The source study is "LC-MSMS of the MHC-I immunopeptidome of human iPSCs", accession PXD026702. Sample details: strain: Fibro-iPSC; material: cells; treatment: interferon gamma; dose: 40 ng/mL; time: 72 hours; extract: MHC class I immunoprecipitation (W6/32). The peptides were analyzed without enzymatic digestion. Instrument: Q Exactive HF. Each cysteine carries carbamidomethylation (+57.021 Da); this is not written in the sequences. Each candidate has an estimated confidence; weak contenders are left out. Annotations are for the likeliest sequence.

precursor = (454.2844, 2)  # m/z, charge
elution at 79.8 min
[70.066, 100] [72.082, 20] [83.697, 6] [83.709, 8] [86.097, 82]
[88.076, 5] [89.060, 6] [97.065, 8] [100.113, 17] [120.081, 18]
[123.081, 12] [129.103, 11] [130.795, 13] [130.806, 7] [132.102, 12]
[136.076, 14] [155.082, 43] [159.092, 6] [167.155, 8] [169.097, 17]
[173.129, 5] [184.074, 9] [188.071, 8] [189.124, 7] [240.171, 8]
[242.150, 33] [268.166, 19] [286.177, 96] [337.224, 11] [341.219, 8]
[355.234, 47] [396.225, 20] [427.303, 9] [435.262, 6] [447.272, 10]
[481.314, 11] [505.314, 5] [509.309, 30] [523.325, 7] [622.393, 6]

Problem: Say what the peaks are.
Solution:
  70.07 P immonium
  72.08 V immonium
  86.10 L/I immonium
  132.10 y1
  155.08 int. PG
  169.10 int. PA
  189.12 y2
  242.15 b2
  268.17 y3-H2O
  286.18 y3
  337.22 b3-H2O
  355.23 b3
  435.26 b4-NH3
  505.31 b5-H2O
  523.33 b5
  622.39 b6

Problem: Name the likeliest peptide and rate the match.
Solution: QLIPAVPGI (confidence 99%)

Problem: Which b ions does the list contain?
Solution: b2, b3, b5 and b6.